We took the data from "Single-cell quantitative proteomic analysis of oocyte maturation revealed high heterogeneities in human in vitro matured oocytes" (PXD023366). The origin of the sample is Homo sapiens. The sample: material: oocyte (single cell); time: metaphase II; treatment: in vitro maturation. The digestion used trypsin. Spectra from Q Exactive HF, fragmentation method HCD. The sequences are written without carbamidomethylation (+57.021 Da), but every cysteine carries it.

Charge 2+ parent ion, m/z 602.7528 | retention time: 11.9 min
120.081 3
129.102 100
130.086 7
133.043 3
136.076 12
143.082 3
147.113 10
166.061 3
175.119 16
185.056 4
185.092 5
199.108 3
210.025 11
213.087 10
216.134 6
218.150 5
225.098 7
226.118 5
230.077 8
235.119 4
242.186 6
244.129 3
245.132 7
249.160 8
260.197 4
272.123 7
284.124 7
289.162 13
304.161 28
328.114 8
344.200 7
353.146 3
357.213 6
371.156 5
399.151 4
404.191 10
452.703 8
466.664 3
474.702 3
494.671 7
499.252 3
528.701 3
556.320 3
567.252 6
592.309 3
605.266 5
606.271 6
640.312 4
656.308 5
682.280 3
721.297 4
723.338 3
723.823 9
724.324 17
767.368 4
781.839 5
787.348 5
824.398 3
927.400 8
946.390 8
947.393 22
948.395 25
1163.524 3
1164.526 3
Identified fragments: y1 147.11; y2 218.15; y6 640.31; y7 787.35; b2 230.08; y1-H2O 129.10; y1-NH3 130.09; y8-CH4SO 824.40; immonium Y 136.08
Proposed peptide: DNSTM(ox)GYMAAK [55%] / DNSTMGYM(ox)AAK [30%]
Taxon: Homo sapiens | Neutral mass: 1203.491 Da